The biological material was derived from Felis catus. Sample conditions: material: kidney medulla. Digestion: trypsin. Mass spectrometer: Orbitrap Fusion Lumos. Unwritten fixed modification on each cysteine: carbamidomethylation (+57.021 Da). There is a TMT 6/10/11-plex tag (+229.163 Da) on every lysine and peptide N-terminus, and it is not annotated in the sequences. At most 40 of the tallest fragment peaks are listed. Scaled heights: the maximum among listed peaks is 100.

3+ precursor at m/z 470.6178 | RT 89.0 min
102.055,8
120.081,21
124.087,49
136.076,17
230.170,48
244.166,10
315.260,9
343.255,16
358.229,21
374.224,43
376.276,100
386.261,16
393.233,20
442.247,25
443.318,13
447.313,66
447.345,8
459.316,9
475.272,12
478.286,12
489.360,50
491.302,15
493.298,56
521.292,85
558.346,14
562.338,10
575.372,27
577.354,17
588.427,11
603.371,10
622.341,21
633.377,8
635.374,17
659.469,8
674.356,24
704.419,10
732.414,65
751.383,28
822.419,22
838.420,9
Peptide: GSTFEAVLK (0.99)
Formula: C59[13C]8H110N12[15N]2O18 | Monoisotopic mass: 1408.8332 Da | Precursor mass error: -1.1 ppm | Matched intensity: 36% | Backbone bonds with an ion: 7 of 8 | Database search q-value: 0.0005 | Species: Felis catus | Measured neutral mass: 1408.832 Da
What each peak is:
102.055 → immonium E
120.081 → immonium F
230.170 → tag ion
374.224 → b2
376.276 → y1
475.272 → b3
489.360 → y2
588.427 → y3
622.341 → b4
659.469 → y4
751.383 → b5
822.419 → b6